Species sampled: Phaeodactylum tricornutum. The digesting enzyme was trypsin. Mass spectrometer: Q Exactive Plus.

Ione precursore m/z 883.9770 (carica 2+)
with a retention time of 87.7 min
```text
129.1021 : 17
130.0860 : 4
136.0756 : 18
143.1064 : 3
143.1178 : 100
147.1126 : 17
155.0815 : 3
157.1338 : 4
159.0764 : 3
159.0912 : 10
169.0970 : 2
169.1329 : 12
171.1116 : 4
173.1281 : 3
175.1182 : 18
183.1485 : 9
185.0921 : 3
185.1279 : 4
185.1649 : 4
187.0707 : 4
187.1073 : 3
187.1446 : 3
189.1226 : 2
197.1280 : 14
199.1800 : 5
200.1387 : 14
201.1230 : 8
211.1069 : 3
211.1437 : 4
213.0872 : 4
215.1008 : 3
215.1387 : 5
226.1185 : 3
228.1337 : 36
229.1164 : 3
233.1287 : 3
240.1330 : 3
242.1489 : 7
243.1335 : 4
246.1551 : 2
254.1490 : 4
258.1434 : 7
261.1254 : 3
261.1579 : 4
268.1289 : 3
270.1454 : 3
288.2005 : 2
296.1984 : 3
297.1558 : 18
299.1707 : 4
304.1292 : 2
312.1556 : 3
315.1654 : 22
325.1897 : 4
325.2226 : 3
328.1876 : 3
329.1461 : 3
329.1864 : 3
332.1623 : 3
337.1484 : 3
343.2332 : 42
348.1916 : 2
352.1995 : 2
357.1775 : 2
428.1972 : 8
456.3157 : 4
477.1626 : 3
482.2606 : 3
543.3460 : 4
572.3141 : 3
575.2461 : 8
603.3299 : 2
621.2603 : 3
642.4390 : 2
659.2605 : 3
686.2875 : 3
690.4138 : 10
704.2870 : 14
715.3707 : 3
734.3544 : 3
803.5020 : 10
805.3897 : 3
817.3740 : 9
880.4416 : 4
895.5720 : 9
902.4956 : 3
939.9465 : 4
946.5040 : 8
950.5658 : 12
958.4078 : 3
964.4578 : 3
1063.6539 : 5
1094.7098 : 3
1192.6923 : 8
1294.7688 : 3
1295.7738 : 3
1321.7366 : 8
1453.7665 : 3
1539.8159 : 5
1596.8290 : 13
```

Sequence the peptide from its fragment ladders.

The precursor m/z of 883.9770 at charge 2+ translates to a neutral mass of 1765.939 Da.

With water plus a proton (19.018) as the starting point, the y ladder from the C-terminus reads:
y1 147.1126: +128.0948 = K
y3 343.2332: +196.1206 = perhaps P + V (order unknown)
y4 456.3157: +113.0825 = L/I
y5 543.3460: +87.0303 = S
y6 690.4138: +147.0678 = F
y7 803.5020: +113.0882 = L/I
y8 950.5658: +147.0638 = F
y9 1063.6539: +113.0881 = L/I
y10 1192.6923: +129.0384 = E
y11 1321.7366: +129.0443 = E
y13 1539.8159: +218.0793 = perhaps A + M(+15.99), or M + S (order unknown)
y14 1596.8290: +57.0131 = G
Subtracting the last y ion from MH+: 170.12 = L/I with the terminal +57.02

b ladder (N-terminus first), start = proton (1.007):
b1 171.1116: +170.1043 = L/I with the terminal +57.02
b2 228.1337: +57.0221 = G
b3 315.1654: +87.0317 = S
b5 575.2461: +260.0807 = perhaps E + M (order unknown)
b6 704.2870: +129.0409 = E
b7 817.3740: +113.0870 = L/I

b 315.1654 plus y 1321.7366 differs from the neutral mass plus two protons by 131.05 = M

So far the sequence reads [Carbamidomethyl]-LGSMEELFLFSL{196.1206}K, with masses in place of the unread parts. Read L as L or I.

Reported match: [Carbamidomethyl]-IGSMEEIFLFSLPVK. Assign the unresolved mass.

- PV: calculated 196.121, observed 196.1206
Its calculated mass is 1765.932 Da, and the precursor gives 1765.939.

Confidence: 90%
Ions assigned: 147.1126 is y1, 343.2332 is y3, 456.3157 is y4, 543.3460 is y5, 690.4138 is y6, 803.5020 is y7, 950.5658 is y8, 1063.6539 is y9, 1192.6923 is y10, 1321.7366 is y11, 1539.8159 is y13, 1596.8290 is y14, 171.1116 is b1, 228.1337 is b2, 315.1654 is b3, 575.2461 is b5, 704.2870 is b6, 817.3740 is b7, 129.1021 is y1-18, 130.0860 is y1-17, 325.2226 is y3-18, 297.1558 is b3-18, 428.1972 is b4-18, 686.2875 is b6-18, 143.1178 is a1, 200.1387 is a2, 169.1329 is int PV-28, 173.1281 is int SL-28, 183.1485 is int LP-28, 197.1280 is int PV, 201.1230 is int SL, 211.1437 is int LP, 215.1387 is int EI-28, 243.1335 is int EI, 261.1579 is int IF, 348.1916 is int LFS, 477.1626 is int SMEE